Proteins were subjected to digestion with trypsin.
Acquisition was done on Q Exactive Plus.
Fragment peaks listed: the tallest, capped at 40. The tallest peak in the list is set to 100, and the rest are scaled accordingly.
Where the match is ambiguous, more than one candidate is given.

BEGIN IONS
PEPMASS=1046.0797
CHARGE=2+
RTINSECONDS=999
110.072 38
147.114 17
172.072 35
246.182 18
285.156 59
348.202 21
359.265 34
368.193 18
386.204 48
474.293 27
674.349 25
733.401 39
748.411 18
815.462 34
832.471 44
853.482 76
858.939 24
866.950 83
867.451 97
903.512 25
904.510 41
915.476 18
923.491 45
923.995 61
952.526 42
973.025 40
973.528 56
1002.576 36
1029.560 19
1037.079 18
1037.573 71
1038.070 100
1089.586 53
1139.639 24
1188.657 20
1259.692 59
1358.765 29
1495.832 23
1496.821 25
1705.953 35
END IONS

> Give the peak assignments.
147.114 y1, 246.182 y2, 359.265 y3, 474.293 y4, 815.462 y7, 952.526 y8, 1089.586 y9, 1188.657 y10, 1259.692 y11, 1358.765 y12, 1495.832 y13, 748.411 y13^2, 1705.953 y15, 853.482 y15^2, 172.072 b2, 285.156 b3, 386.204 b4, 733.401 b7, 832.471 b8, 903.512 b9, 1002.576 b10, 1139.639 b11, 866.950 b16^2, 923.491 b17^2, 973.025 b18^2, 368.193 b4-H2O, 1037.079 precursor-H2O^2, 1037.573 precursor-NH3^2, 348.202 internal PLH, 110.072 imm(H), 867.451 b16^2+i, 923.995 b17^2+i, 973.528 b18^2+i, 1038.070 precursor-NH3^2+i

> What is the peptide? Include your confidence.
NGLTPLHVAVHHNNLDIVK (prob. 0.99)

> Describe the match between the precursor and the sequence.
Expected m/z 1046.0765; deviation +3.0 ppm.

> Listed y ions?
y1, y2, y3, y4, y7, y8, y9, y10, y11, y12, y13 and y15.

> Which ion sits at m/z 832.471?
The peak at m/z 832.471 comes from b8, that is, the first 8 residues (NGLTPLHV), charge 1+.

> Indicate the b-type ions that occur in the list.
b2, b3, b4, b7, b8, b9, b10, b11, b16, b17 and b18.